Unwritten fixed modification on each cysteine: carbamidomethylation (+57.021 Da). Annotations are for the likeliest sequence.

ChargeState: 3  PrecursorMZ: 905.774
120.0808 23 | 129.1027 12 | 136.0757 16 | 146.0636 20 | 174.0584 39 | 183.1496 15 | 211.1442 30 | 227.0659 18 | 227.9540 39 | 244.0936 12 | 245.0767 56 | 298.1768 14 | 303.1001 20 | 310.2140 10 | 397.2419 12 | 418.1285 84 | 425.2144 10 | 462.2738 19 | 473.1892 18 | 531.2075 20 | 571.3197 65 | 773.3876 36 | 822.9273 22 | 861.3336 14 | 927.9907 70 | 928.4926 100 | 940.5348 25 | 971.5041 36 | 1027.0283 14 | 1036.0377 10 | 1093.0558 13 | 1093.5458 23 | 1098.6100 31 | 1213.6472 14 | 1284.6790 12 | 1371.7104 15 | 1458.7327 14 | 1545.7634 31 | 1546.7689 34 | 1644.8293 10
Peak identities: 120.0808 (F immonium), 129.1027 (y1-H2O), 146.0636 (a1), 174.0584 (b1), 183.1496 (PL-CO internal), 211.1442 (PL internal), 227.0659 (ED-H2O internal), 244.0936 (DQ internal), 245.0767 (ED internal), 298.1768 (SPL internal), 303.1001 (b2), 310.2140 (PLV internal), 397.2419 (SPLV internal), 418.1285 (b3), 462.2738 (y4), 473.1892 (EDLD internal), 531.2075 (b4), 773.3876 (y15 2+), 822.9273 (y16 2+), 861.3336 (b7), 927.9907 (y18 2+), 928.4926 (y18 2+ M+1), 940.5348 (y8), 971.5041 (y19 2+), 1027.0283 (y20-NH3 2+), 1093.0558 (y21 2+), 1098.6100 (y10), 1213.6472 (y11), 1284.6790 (y12), 1371.7104 (y13), 1458.7327 (y14), 1545.7634 (y15), 1546.7689 (y15 M+1), 1644.8293 (y16)
Sequence: (ac)-MEDLDQSPLVSSSADSAPRPQPAFK
Est. probability: 99%
Mods: acetylation on the N-terminus
Chemical formula: C116H183N31O42S
Calculated monoisotopic mass: 2714.2858 Da
Protein: Reticulon (Rtn4, A0AAX6Q450)
Taxon: Heterocephalus glaber

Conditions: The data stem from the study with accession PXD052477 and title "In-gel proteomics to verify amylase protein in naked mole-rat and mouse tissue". Organisms in this study: Mus musculus and Heterocephalus glaber. Sample details: extract: in-gel tryptic digest. Cleaved with trypsin. Spectra from Orbitrap Exploris 480, fragmentation method HCD.